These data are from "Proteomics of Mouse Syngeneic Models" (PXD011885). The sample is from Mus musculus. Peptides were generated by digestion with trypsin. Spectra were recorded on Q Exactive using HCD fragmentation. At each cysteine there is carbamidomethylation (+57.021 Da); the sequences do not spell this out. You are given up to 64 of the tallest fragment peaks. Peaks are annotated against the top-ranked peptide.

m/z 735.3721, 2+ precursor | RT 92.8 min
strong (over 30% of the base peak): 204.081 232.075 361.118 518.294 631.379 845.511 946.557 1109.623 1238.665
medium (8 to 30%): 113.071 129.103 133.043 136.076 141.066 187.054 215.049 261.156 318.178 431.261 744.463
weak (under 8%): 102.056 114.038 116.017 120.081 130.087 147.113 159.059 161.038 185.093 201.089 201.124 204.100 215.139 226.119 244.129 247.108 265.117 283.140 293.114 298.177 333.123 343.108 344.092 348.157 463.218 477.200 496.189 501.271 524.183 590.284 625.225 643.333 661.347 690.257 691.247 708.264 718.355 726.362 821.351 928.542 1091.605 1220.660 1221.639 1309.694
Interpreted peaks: 102.056 (imm. E), 129.103 (y1-18), 130.087 (y1-17), 133.043 (a1), 136.076 (imm. Y), 147.113 (y1), 201.089 (AE internal), 201.124 (LS internal), 204.081 (a2), 215.139 (TL internal), 232.075 (b2), 244.129 (y2-17), 247.108 (YT-18 internal), 261.156 (y2), 265.117 (YT internal), 293.114 (EY internal), 318.178 (y3), 333.123 (a3), 343.108 (b3-18), 361.118 (b3), 431.261 (y4), 496.189 (a4), 501.271 (y5-17), 518.294 (y5), 524.183 (b4), 625.225 (b5), 631.379 (y6), 708.264 (b6-18), 726.362 (parent-18^2+), 744.463 (y7), 821.351 (b7-18), 845.511 (y8), 928.542 (y9-18), 946.557 (y9), 1091.605 (y10-18), 1109.623 (y10), 1220.660 (y11-18), 1221.639 (y11-17), 1238.665 (y11), 1309.694 (y12)
Match: CAEYTTLLSLGNK 99%
Mods: only the fixed ones
Monoisotopic mass: 1468.7232 Da
Mass error: +4.4 ppm
Share of listed intensity explained: 86%
Bond coverage: 12 of 12
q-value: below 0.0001
Source protein: ADP-ribosyl cyclase/cyclic ADP-ribose hydrolase 2 (Bst1, Q64277)
Residues: 46-58
Taxon: Mus musculus
Measured neutral mass: 1468.730 Da